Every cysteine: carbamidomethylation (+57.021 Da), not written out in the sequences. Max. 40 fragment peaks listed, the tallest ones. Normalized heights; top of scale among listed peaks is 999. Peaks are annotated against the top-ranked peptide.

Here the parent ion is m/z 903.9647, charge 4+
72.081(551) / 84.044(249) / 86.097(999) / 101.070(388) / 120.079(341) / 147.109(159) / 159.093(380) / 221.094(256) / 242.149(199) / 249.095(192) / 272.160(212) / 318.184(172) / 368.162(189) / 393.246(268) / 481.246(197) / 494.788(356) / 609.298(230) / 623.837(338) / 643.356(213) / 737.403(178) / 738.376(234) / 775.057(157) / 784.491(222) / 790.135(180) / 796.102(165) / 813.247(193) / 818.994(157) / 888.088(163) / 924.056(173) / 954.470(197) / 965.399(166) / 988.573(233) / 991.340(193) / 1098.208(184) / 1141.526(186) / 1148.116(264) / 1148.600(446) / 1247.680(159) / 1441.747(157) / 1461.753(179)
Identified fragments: 784.491 = y7; 988.573 = y9; 494.788 = y9++; 737.403 = y13++; 221.094 = b2; 368.162 = b3; 481.246 = b4; 609.298 = b5; 318.184 = internal IFG; 72.081 = immonium V; 84.044 = immonium E-H2O; 86.097 = immonium L/I; 101.070 = immonium Q; 120.079 = immonium F
Suggested sequence: GYFIQPTVFSNVQDDMLIAQDEIFGPVQSILK [60%]
Measured neutral mass: 3611.830 Da

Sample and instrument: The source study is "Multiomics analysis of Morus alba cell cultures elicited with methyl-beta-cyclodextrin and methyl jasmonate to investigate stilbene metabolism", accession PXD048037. The sample comes from Morus alba. Lyophilized cells washed, phenol protein extraction, methanol/ammonium acetate precipitation, trypsin digestion, C18 cleanup; Agilent 1290 UHPLC with AdvanceBio Peptide mapping column, 3-40% ACN gradient, 6550 iFunnel Q-TOF, Auto MS/MS top 20, label-free. The sample: material: suspension culture cells; extract: total protein, phenol extraction, tryptic digest. The digestion used trypsin. These are CID spectra acquired on 6550 iFunnel Q-TOF LC/MS.